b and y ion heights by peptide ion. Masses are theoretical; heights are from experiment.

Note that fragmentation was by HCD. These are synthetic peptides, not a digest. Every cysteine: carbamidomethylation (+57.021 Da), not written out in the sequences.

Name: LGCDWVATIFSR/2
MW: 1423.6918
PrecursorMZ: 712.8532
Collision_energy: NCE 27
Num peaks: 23
171.113 3 b2+
175.119 3 y1+
262.151 10 y2+
331.143 17 b3+
409.219 24 y3+
446.170 21 b4+
490.272 1 y8++
522.303 15 y4+
623.351 33 y5+
627.800 9 y10++
632.250 17 b5+
656.311 2 y11++
694.388 100 y6+
731.318 14 b6+
793.457 62 y7+
802.355 4 b7+
903.403 2 b8+
979.536 26 y8+
1016.487 1 b9+
1094.563 23 y9+
1163.555 1 b10+
1254.594 3 y10+
1311.615 8 y11+

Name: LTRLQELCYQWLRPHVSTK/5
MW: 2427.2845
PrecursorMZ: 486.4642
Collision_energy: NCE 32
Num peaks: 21
147.113 53 y1+
215.139 32 b2+
248.160 11 y2+
334.690 6 y6++
335.193 32 y3+
371.240 34 b3+
412.741 10 y7++
434.261 12 y4+
469.283 38 y8++
472.258 15 y11+++
525.601 17 y12+++
562.322 100 y9++
571.320 16 y5+
612.383 21 b5+
626.352 44 y10++
668.373 27 y6+
707.883 75 y11++
741.425 51 b6+
787.898 73 y12++
844.440 11 y13++
854.509 10 b7+

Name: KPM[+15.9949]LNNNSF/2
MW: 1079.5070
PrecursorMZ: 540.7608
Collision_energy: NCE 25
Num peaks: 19
166.086 62 y1+
226.155 13 b2+
253.118 51 y2+
300.662 1 b5++
357.684 5 b6++
367.161 3 y3+
373.190 10 b3+
414.705 46 b7++
458.221 100 b8++
481.204 2 y4+
486.274 11 b4+
595.247 1 y5+
600.317 13 b5+
708.331 1 y6+
714.360 28 b6+
828.403 45 b7+
855.367 1 y7+
915.435 34 b8+
952.419 1 y8+

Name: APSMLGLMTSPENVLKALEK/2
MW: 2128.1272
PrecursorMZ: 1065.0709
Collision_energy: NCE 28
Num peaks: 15
147.113 21 y1+
256.129 13 b3+
276.155 22 y2+
460.277 75 y4+
500.254 25 b5+
557.275 26 b6+
588.372 27 y5+
670.359 69 b7+
801.400 32 b8+
815.448 23 y15++
989.479 20 b10+
1140.662 100 y10+
1227.694 71 y11+
1328.742 93 y12+
1459.782 61 y13+

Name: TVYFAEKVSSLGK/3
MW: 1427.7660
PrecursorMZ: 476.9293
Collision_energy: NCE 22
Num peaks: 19
147.113 1 y1+
201.123 14 b2+
204.134 1 y2+
295.679 1 y6++
364.187 1 b3+
404.250 1 y4+
420.219 1 b7++
424.248 1 y8++
459.766 3 y9++
491.282 2 y5+
533.301 8 y10++
590.351 1 y6+
614.832 100 y11++
664.366 5 y12++
718.446 1 y7+
839.430 1 b7+
847.488 1 y8+
918.525 2 y9+
1025.530 1 b9+

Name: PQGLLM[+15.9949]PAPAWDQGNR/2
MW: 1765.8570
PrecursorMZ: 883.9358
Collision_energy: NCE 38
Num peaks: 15
175.119 16 y1+
226.119 42 b2+
283.140 54 b3+
346.183 4 y3+
396.224 33 b4+
472.223 4 y8++
474.242 55 y4+
509.308 8 b5+
589.269 7 y5+
656.344 3 b6+
775.348 5 y6+
943.438 35 y8+
1014.475 7 y9+
1111.528 100 y10+
1258.563 3 y11+

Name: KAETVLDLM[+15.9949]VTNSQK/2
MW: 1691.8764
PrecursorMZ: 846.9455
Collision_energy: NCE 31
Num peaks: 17
147.113 19 y1+
200.139 16 b2+
275.171 20 y2+
329.182 42 b3+
362.203 25 y3+
476.246 19 y4+
529.298 53 b5+
577.294 54 y5+
642.382 55 b6+
676.362 20 y6+
757.409 63 b7+
823.398 25 y7+
870.493 22 b8+
936.482 47 y8+
1051.509 68 y9+
1164.593 100 y10+
1263.661 17 y11+

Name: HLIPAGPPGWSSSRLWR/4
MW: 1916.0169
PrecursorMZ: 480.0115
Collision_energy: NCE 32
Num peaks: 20
175.119 6 y1+
231.147 2 b4++
251.150 10 b2+
266.666 1 b5++
359.211 1 y5++
361.198 1 y2+
364.234 23 b3+
402.727 1 y6++
411.216 3 y10+++
443.567 9 y11+++
446.243 1 y7++
474.282 1 y3+
532.324 2 b5+
539.283 3 y8++
567.794 13 y9++
589.346 25 b6+
616.320 100 y10++
664.847 6 y11++
693.357 5 y12++
728.876 1 y13++

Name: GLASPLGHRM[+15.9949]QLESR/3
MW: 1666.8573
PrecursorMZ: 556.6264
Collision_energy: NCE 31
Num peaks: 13
171.113 41 b2+
175.119 5 y1+
242.150 23 b3+
262.151 13 y2+
329.182 10 b4+
426.235 7 b5+
536.769 6 y8++
565.280 22 y9++
621.822 11 y10++
639.343 8 b12++
670.349 99 y11++
713.865 48 y12++
749.383 100 y13++

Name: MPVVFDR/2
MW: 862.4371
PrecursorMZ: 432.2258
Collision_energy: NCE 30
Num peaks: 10
175.119 28 y1+
229.101 6 b2+
290.146 3 y2+
328.169 17 b3+
366.706 69 y6++
427.237 1 b4+
437.214 32 y3+
536.283 100 y4+
635.351 81 y5+
732.404 96 y6+

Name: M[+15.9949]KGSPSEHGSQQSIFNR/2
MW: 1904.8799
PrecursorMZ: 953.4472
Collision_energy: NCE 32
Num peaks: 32
175.119 22 y1+
276.138 21 b2+
289.162 14 y2+
333.159 10 b3+
420.191 29 b4+
436.230 33 y3+
549.314 12 y4+
587.292 18 y10++
604.276 5 b6+
636.346 21 y5+
651.813 3 y11++
695.329 6 y12++
733.319 15 b7+
743.855 100 y13++
764.405 18 y6+
787.371 24 y14++
815.882 81 y15++
870.377 18 b8+
879.930 36 y16++
892.464 15 y7+
927.399 4 b9+
979.496 19 y8+
1036.517 86 y9+
1142.490 3 b11+
1173.576 75 y10+
1270.548 4 b12+
1302.619 17 y11+
1389.651 11 y12+
1470.664 7 b14+
1486.703 68 y13+
1573.735 13 y14+
1630.757 24 y15+

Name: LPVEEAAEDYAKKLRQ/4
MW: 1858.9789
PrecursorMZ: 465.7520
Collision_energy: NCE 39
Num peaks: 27
147.076 5 y1+
211.144 29 b2+
272.682 1 y4++
302.855 2 y7+++
303.178 23 y2+
310.213 18 b3+
336.729 18 y5++
372.248 27 y6++
416.262 62 y3+
439.255 39 b4+
453.780 46 y7++
511.293 41 y8++
544.357 100 y4+
568.298 34 b5+
575.814 36 y9++
611.333 37 y10++
639.335 13 b6+
646.852 8 y11++
672.452 63 y5+
711.373 2 y12++
743.489 49 y6+
775.894 2 y13++
906.552 17 y7+
1021.579 13 y8+
1150.621 4 y9+
1221.659 4 y10+
1292.696 2 y11+

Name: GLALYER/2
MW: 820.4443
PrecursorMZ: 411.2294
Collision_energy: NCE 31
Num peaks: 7
171.113 38 b2+
175.119 22 y1+
242.150 18 b3+
304.162 6 y2+
467.225 45 y3+
580.309 39 y4+
651.346 100 y5+